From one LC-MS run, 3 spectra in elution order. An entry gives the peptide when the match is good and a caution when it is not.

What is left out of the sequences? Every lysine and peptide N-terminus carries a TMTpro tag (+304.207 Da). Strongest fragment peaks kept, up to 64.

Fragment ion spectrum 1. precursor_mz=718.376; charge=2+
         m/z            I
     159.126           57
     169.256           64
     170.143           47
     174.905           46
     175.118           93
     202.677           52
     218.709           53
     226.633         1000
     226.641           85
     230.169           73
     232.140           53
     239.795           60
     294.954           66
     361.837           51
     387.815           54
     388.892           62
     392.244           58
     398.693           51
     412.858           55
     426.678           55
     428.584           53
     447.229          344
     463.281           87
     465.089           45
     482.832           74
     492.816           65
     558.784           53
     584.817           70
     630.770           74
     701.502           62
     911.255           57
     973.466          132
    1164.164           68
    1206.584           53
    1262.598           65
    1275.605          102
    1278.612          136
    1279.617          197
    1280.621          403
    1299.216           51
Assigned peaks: {"y(1) +R": 175.118, "y(2) +G": 232.140, "y(4) +SQ": 447.229, "y(9)": 973.466, "b(1) +S": 392.244, "b(2) +A": 463.281}
Possible sequences:
  SAPINSDSQGR	fairly confident, 90%
Share of listed intensity explained: 18%
Backbone bonds with an ion: 5 of 10
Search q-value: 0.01

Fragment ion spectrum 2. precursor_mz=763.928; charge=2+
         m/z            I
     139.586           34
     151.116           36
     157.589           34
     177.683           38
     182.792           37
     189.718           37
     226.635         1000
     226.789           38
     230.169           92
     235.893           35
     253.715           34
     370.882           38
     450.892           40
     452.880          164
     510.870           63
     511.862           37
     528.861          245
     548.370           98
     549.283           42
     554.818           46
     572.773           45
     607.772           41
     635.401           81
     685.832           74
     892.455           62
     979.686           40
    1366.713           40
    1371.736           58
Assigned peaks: {"y(2) +PK": 548.370, "y(3) +S": 635.401, "b(2) +DE": 549.283, "b(5) +LTE": 892.455}
Possible sequences:
  DELTESPK	leaning, 80%
  anything else	doubtful, 20%

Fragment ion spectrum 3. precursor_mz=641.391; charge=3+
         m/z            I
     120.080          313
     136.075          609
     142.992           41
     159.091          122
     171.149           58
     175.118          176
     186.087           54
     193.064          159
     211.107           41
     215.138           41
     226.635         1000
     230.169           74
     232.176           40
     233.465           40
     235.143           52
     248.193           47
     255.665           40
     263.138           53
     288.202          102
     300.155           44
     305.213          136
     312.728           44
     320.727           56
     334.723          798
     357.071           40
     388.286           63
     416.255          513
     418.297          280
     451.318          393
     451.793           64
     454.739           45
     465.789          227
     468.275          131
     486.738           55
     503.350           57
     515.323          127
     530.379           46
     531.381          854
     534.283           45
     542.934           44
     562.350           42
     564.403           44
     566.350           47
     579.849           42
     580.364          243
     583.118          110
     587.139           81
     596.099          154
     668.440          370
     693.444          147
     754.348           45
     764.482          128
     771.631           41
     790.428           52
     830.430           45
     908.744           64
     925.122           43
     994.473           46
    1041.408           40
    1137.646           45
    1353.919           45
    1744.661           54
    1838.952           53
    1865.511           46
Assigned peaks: {"y(1) +K": 451.318, "y(2) +E": 580.364, "y(3) +L": 693.444, "y(4) +A": 764.482, "b(1) +I": 418.297, "b(2) +I": 531.381, "b(3) +H": 668.440, "b(3)²⁺": 334.723, "b(4)²⁺ +Y": 416.255, "b(5)²⁺ +V": 465.789, "b(6)²⁺ +V": 515.323, "b(7)²⁺ +E": 579.849, "y(2)-H2O": 562.350, "int. YV-CO": 235.143, "int. YV": 263.138, "int. VEA": 300.155, "imm(Y)": 136.075, "whole tag": 305.213}
Possible sequences:
  IIHYVVEALEK	confident, 99%
Share of listed intensity explained: 55%
Backbone bonds with an ion: 10 of 10
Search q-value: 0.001

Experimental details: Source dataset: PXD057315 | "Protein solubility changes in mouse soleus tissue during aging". The sample analysed here came from Mus musculus. The study examines how protein solubility changes in mouse soleus muscle during aging, profiling soluble and insoluble (insolubilome) protein fractions. Samples were multiplexed with 18-plex TMT, so each run holds a mix of conditions; the runs are basic pH reverse phase fractions of one TMT mix. Tissue fractions run on short gels, in-gel trypsin digestion, 18-plex TMT labelling, basic pH reverse phase fractionation, nano C18 LC-MS/MS (90 min gradient) on Orbitrap Exploris 480, data-dependent HCD. Peptides were generated by digestion with trypsin. The peptide ions were fragmented by HCD; the mass spectrometer was Orbitrap Exploris 480.